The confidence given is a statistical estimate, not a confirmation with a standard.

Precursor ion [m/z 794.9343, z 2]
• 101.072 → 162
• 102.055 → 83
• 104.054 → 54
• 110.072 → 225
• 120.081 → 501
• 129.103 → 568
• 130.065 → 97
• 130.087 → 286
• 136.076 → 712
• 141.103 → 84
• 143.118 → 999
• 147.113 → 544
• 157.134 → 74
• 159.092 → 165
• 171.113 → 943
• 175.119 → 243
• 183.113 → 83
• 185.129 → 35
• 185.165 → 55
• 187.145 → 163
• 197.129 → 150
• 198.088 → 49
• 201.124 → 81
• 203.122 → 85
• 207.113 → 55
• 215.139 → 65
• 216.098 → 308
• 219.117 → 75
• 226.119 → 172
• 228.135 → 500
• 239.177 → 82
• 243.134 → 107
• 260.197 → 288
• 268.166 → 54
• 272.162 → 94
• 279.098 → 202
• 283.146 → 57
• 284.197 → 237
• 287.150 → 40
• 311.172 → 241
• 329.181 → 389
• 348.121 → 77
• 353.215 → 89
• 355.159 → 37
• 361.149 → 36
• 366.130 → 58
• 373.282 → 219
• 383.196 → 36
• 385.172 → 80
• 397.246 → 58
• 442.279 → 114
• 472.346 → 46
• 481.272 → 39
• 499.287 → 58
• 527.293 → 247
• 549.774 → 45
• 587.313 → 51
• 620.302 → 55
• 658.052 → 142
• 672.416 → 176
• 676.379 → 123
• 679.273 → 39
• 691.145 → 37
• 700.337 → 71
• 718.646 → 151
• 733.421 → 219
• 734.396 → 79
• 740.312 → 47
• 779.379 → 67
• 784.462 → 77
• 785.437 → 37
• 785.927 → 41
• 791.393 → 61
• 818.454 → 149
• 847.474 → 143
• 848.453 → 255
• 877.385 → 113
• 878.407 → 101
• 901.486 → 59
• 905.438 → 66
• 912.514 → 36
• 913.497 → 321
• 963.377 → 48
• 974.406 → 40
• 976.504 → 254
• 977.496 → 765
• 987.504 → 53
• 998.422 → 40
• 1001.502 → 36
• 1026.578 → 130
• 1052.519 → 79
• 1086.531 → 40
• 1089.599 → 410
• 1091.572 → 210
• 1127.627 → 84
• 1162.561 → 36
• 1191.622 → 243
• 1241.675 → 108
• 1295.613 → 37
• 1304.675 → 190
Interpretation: AVLNTLEN(deam)NM(ox)VLLK
Reliability: 95%
Lower-ranked matches: none
Cleavages seen: 11 of 13; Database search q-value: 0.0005; Protein: Acetyl-CoA carboxylase, putative (Tb08.10K10.720, Q57YR7); Residues: 894-907; Observed mass: 1587.854 Da; Residues whose order the peaks leave open: A1-V2, N9-M10
Peak identities:
147.113: y1
260.197: y2
373.282: y3
472.346: y4
733.421: y6
848.453: y7
977.496: y8
1191.622: y10
171.113: b2
284.197: b3
499.287: b5
129.103: y1-H2O
130.087: y1-NH3
913.497: y8-CH4SO
1026.578: y9-CH4SO
1127.627: y10-CH4SO
587.313: y10-H2O(2+)
1241.675: y11-CH4SO
481.272: b5-H2O
143.118: a2
785.927: p-H2O(2+)
311.172: internal LNT-H2O
329.181: internal LNT
102.055: immonium E
104.054: immonium M

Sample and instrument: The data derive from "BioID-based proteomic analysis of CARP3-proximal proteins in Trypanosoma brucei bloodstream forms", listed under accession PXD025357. The material is from Trypanosoma brucei. Sample details: material: cells; time: bloodstream form. The sample was digested using trypsin. Spectra from Q Exactive. Multiply charged fragments may be listed at their singly charged m/z, since the data were charge-deconvoluted.